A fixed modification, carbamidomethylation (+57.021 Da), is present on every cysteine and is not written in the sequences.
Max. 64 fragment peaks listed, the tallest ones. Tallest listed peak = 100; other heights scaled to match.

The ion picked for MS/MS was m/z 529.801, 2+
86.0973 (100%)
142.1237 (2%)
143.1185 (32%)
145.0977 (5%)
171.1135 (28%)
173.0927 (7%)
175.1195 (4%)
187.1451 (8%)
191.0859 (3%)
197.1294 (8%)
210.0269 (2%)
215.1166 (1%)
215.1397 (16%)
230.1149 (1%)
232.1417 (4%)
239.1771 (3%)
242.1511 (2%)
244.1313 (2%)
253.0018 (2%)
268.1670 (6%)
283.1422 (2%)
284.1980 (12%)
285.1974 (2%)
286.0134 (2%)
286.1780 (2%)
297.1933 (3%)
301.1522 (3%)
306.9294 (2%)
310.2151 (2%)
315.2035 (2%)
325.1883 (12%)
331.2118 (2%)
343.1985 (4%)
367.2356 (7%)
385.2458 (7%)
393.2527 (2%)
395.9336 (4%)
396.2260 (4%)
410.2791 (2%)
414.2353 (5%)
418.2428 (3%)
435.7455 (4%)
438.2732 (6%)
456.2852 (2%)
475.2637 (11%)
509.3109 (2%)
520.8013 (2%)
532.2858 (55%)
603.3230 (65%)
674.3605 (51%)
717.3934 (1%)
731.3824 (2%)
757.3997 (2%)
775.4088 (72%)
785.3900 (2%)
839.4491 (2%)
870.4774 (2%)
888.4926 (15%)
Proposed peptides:
  GIITAAGGSVGR (very high)
Explained intensity: 89%
Bond coverage: 10 of 11
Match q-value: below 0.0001
Measured neutral mass: 1057.587 Da
Order not fixed by the main ion series: G1-I2
Explained peaks:
  86.0973 L/I immonium
  143.1185 a2
  145.0977 internal TA-CO
  171.1135 b2
  173.0927 internal TA
  175.1195 y1
  187.1451 internal IT-CO
  197.1294 internal IT-H2O
  215.1166 y2-NH3
  215.1397 internal IT
  232.1417 y2
  244.1313 internal TAA
  268.1670 internal ITA-H2O
  284.1980 b3
  286.1780 internal ITA
  301.1522 internal TAAG
  331.2118 y3
  367.2356 b4-H2O
  385.2458 b4
  418.2428 y4
  435.7455 y10-H2O²⁺
  438.2732 b5-H2O
  456.2852 b5
  475.2637 y5
  509.3109 b6-H2O
  520.8013 prec-H2O²⁺
  532.2858 y6
  603.3230 y7
  674.3605 y8
  757.3997 y9-H2O
  775.4088 y9
  870.4774 y10-H2O
  888.4926 y10

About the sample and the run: Digestion protease: trypsin. Instrument: Q Exactive.